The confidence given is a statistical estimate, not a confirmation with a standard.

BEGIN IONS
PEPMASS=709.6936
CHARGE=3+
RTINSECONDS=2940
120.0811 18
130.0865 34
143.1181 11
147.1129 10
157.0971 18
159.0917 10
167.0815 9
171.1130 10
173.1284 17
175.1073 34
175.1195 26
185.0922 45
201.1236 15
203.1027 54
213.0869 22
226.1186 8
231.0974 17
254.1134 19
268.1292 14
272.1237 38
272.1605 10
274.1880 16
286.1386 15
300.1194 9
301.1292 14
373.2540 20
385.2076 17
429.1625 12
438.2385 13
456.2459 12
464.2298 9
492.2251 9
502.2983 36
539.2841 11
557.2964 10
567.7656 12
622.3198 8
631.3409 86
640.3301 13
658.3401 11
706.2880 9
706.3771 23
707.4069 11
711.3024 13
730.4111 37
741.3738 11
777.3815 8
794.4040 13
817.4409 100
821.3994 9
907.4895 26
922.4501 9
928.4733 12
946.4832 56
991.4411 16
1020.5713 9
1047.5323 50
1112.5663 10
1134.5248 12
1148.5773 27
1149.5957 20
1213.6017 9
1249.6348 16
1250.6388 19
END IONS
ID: TTSIATTTTTTTESVEEVVR
Est. probability: 99%
Calculated mass: 2126.0590 Da
Bond coverage: 12 of 19
Source protein: Amyloid-beta precursor protein (APP, P05067)
Position in protein: 269-288
Organism: Homo sapiens
Stretches of unproven order: S3-T9
Ion assignments:
817.44 y7
631.34 y5
946.48 y8
203.10 b2
1047.53 y9
185.09 b2-H2O
272.12 b3-H2O
730.41 y6
502.30 y4
175.11 a2
1148.58 y10
175.12 y1
213.09 int(TE-H2O)
373.25 y3
1250.64 y11 iso1
173.13 int(SI-CO)
231.10 int(TE)
385.21 b4-H2O
1249.63 y11
274.19 y2
201.12 int(SI)
456.25 b5-H2O
928.47 y8-H2O
658.34 b7-H2O
557.30 b6-H2O
272.16 int(SIA)

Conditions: Sample organism: Homo sapiens. Proteins were digested with trypsin. The spectra were recorded with HCD fragmentation.